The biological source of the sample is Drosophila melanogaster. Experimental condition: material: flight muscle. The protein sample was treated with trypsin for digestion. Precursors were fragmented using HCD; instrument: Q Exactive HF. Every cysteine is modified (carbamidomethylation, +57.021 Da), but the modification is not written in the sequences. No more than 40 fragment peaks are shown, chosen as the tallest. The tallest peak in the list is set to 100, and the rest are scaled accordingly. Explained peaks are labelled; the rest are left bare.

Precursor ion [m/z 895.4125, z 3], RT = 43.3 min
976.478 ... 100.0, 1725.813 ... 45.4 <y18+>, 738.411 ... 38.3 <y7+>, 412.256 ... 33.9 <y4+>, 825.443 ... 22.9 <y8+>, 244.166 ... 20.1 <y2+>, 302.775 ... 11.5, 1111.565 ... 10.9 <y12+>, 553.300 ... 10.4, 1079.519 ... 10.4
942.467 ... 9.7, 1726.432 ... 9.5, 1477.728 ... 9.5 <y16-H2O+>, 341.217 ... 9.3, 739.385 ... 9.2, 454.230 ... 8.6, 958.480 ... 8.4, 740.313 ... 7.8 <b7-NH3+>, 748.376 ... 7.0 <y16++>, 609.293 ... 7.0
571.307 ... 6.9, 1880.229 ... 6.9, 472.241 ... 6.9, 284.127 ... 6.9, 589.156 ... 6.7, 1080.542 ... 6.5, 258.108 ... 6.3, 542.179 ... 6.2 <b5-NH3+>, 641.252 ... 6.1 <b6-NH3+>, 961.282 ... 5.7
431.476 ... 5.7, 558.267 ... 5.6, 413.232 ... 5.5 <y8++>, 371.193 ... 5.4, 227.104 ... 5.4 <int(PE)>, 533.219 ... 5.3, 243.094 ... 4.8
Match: ENEGEVVSDETPEGTGGTASPTQPAPK
Confidence: 0.90
Precursor mass error: +2.2 ppm
Share of listed intensity explained: 44%
Cleavages seen: 7 of 26
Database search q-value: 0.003
Measured neutral mass: 2683.216 Da
Order not shown by the fragments: E1-D9, E10-T11, P12-T15, G16-A19, P21-Q23, P24-A25, P26-K27